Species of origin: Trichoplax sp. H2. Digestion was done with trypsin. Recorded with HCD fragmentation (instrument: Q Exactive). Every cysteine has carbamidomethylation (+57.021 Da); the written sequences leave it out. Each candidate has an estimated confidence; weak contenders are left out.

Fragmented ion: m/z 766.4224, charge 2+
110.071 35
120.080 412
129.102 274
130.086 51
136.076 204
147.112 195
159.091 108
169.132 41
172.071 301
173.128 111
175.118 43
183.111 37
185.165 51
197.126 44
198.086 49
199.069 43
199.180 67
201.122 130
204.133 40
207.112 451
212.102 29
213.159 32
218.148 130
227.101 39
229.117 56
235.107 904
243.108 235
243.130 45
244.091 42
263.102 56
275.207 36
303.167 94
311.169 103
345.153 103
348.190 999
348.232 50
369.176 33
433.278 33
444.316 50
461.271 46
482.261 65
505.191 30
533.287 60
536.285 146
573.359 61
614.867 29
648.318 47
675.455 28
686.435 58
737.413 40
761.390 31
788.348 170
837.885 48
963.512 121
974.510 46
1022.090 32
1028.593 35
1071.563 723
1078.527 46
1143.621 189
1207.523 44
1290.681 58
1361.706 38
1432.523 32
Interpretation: SFLIPNVLDSIEGK - 99%
Formula: C70H114N16O22 | Precursor error: +0.6 ppm | Bonds covered: 8 of 13 | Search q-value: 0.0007 | Protein: Pentatricopeptide repeat-containing protein-mitochondrial domain-containing protein (TRIADDRAFT_51543, B3RJP9) | Protein positions: 294-307 | Neutral mass: 1530.830 Da | Residues the ladder does not order: S1-F2, N6-L8, S10-E12
Peak labels:
147.11 y1
204.13 y2
533.29 y5
648.32 y6
974.51 y9
1071.56 y10
536.29 y10²⁺
235.11 b2
348.19 b3
461.27 b4
129.10 y1-H2O
130.09 y1-NH3
207.11 a2
433.28 a4
173.13 internal SI-CO
183.11 internal SI-H2O
185.17 internal VL-CO
201.12 internal SI
212.10 internal PN
213.16 internal VL
229.12 internal LD
311.17 internal PNV
120.08 immonium F
Probably co-isolated: GNAFDDNLLELLAK [z=2] - b2 172.07, y2 218.15, b3 243.11, y4 444.32, y5 573.36, y9 1028.59, y10 1143.62, y11 1290.68